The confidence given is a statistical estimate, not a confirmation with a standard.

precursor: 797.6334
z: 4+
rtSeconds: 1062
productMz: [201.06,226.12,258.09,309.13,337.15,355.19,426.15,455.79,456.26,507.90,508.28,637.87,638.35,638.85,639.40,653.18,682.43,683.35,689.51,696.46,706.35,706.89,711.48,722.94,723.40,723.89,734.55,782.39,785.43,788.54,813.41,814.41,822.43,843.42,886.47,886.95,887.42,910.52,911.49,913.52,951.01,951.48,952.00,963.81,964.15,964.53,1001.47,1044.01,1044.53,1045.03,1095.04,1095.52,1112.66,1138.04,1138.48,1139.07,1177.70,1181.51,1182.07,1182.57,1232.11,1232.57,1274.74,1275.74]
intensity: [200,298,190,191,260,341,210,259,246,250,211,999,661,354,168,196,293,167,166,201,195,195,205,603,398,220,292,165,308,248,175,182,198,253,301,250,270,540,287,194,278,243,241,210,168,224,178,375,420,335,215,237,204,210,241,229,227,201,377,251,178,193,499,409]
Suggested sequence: VAEPGAEATSSTGEESGSEHPPAVPMHNKRK
Match probability: 0.99
Other possibilities: none
Elemental formula: C132H211N41O49S
Intensity explained: 36%
Protein match: Ribosomal RNA processing protein 1 homolog B (RRP1B, Q14684)
Precursor neutral mass: 3186.504 Da
Residues whose order the peaks leave open: V1-E3, P4-A8, S11-T12, G13-E14, S18-H20, P22-V24, H27-K31
Ion assignments:
455.79: y7++
637.87: y11++
682.43: y5
683.35: y5 iso1
813.41: y6
814.41: y14++
843.42: y15++
886.47: y16++
910.52: y7
911.49: y7 iso1
913.52: b10
951.01: y17++
963.81: y28+++
1044.01: y19++
1138.48: y21++
1177.70: y10
1181.51: y22++
1232.57: y23++
1274.74: y11
1275.74: y11 iso1

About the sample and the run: Sampled organism(s): Homo sapiens. Conditions of this sample: strain: HEK293A; material: cells; genotype: co-transfected NTD-RRP1B and CTD-PP1g split TurboID; treatment: biotin labeling; time: 4 h biotin labeling; extract: streptavidin affinity purification, on-bead digestion. Protein digestion was performed with trypsin. MS/MS on LTQ Orbitrap, fragmentation by HCD. Expect fragment mass errors of up to 0.5 m/z.